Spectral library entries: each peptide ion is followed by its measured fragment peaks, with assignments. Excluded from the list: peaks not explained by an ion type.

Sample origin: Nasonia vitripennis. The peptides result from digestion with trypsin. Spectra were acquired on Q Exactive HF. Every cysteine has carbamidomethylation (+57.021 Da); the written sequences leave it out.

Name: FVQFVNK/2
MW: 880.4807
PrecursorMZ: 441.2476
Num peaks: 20
72.081 91 immonium V
84.045 22 immonium Q-NH3
84.081 60 immonium K-NH3
87.056 5 immonium N
101.071 13 immonium Q
101.108 3 immonium K
120.081 100 immonium F
129.102 89 y1-H2O
130.086 21 y1-NH3
147.112 41 y1
219.149 59 a2
244.131 3 y2-NH3
247.144 9 b2
254.150 7 y4²⁺
261.156 14 y2
360.224 7 y3
375.203 4 b3
507.290 7 y4
618.325 10 y5-NH3
635.351 9 y5
Confidence: 0.99

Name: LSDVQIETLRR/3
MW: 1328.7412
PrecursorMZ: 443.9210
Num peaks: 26
101.071 6 immonium Q
102.055 6 immonium E
112.087 5 immonium R-NH3
173.128 23 a2
175.119 29 y1
201.123 14 b2
298.136 2 b3-H2O
316.149 4 b3
343.160 2 internal-DVQ
430.190 4 internal-SDVQ
449.263 2 y7-H2O²⁺
449.758 6 y7-NH3²⁺
458.270 15 y7²⁺
507.805 42 y8²⁺
528.319 2 y4-NH3
545.351 4 y4
556.811 4 y9-NH3²⁺
565.319 51 y9²⁺
599.831 7 y10-H2O²⁺
600.327 9 y10-NH3²⁺
608.835 100 y10²⁺
657.373 7 y5-NH3
674.387 5 y5
770.449 7 y6-NH3
787.478 2 y6
898.509 2 y7-NH3
Confidence: 0.99

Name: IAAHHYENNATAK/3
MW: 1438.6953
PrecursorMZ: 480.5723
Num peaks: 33
110.072 45 immonium H
129.102 54 y1-H2O
130.087 21 y1-NH3
136.076 16 immonium Y
147.113 33 y1
157.134 60 a2
181.108 4 internal-AH-CO
185.129 31 b2
200.140 4 y2-H2O
209.104 38 internal-AH
218.150 29 y2
275.126 11 internal-HH
280.140 41 internal-AAH
301.130 4 internal-HY
319.196 22 y3
346.162 11 internal-AHH
390.237 5 y4
417.198 13 internal-AAHH
504.276 4 y5
515.729 4 y9-NH3²⁺
524.248 51 y9²⁺
525.740 15 b9²⁺
530.287 6 b5
592.776 41 y10²⁺
619.775 5 y11-NH3²⁺
628.294 22 y11²⁺
655.304 12 y12-NH3²⁺
663.813 100 y12²⁺
747.365 22 y7
892.414 4 y8-H2O
893.400 4 y8-NH3
910.428 60 y8
1047.485 54 y9
Confidence: 0.99

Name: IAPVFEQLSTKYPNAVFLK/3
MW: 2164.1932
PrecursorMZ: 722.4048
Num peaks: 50
157.133 40 a2
169.098 8 internal-AP
169.133 98 internal-PV-CO
173.128 5 internal-LS-CO
185.128 27 b2
186.087 5 internal-NA
197.128 58 internal-PV
201.123 6 internal-LS
212.102 5 internal-PN
230.150 8 internal-TK
242.149 6 internal-QL
247.143 6 internal-VF
260.197 18 y2
277.118 8 internal-FE
282.180 5 b3
283.141 8 internal-PNA
344.196 13 internal-PVF
382.206 6 internal-PNAV
394.738 11 y7²⁺
405.175 17 internal-FEQ
407.265 27 y3
473.240 14 internal-PVFE
490.265 6 internal-TKYP
506.330 7 y4
518.257 7 internal-FEQL
529.274 6 internal-PNAVF
601.296 21 internal-PVFEQ
634.359 7 y11²⁺
661.032 33 y17³⁺
690.900 7 y12²⁺
691.405 11 y6
714.382 22 internal-PVFEQL
746.422 8 y13-NH3²⁺
754.924 12 y13²⁺
788.468 84 y7
810.434 6 y14-H2O²⁺
819.450 20 y14²⁺
884.461 12 y15-NH3²⁺
892.982 100 y15²⁺
933.509 7 y16-H2O²⁺
942.520 30 y16²⁺
951.530 38 y8
982.526 5 y17-NH3²⁺
991.044 40 y17²⁺
1026.559 5 y18²⁺
1027.066 7 y18²⁺ M+1
1079.618 13 y9
1180.667 12 y10
1267.711 26 y11
1380.793 9 y12
Confidence: 0.99